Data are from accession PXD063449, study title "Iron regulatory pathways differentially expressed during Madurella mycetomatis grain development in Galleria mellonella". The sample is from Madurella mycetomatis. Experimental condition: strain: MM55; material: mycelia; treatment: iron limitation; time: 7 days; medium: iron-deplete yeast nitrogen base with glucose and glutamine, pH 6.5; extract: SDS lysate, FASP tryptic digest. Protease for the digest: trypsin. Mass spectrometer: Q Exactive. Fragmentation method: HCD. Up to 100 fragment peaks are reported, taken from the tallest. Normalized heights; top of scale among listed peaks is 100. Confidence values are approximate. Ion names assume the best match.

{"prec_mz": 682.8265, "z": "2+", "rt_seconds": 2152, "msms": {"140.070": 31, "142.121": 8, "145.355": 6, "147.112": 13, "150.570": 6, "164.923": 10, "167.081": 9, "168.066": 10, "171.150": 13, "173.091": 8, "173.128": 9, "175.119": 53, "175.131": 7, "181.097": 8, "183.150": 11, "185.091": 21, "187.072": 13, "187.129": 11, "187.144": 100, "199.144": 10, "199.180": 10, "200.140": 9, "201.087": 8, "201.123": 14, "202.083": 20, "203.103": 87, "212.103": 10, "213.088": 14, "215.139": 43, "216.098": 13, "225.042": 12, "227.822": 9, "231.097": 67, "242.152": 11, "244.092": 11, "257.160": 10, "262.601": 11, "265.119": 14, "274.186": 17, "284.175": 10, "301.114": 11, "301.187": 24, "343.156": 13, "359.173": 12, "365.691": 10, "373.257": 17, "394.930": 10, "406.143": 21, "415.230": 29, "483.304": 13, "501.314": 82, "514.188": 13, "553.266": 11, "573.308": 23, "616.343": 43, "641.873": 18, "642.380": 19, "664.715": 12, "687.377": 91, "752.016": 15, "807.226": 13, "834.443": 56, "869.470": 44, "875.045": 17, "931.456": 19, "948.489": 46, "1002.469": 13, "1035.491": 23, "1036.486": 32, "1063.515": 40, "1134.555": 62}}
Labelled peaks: {"687.38": "y6", "203.10": "a2", "501.31": "y4", "231.10": "b2", "1134.56": "y10", "834.44": "y7", "175.12": "y1", "948.49": "y8", "616.34": "y5", "1063.52": "y9", "931.46": "y8-NH3", "274.19": "y2", "373.26": "y3", "213.09": "b2-H2O", "216.10": "internal-DQ-CO", "187.07": "internal-AD", "171.15": "internal-VV-CO", "483.30": "y4-H2O", "244.09": "internal-DQ", "301.11": "internal-ADN", "199.14": "internal-VV", "257.16": "y2-NH3", "173.09": "internal-EA-CO", "201.09": "internal-EA"}
Peptide call: TEADNFADQVVR
Confidence in the match: 99%
Molecular formula: C57H89N17O22
Intensity explained: 50%
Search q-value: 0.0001
Species: Madurella mycetomatis
Order not fixed by the main ion series: T1-E2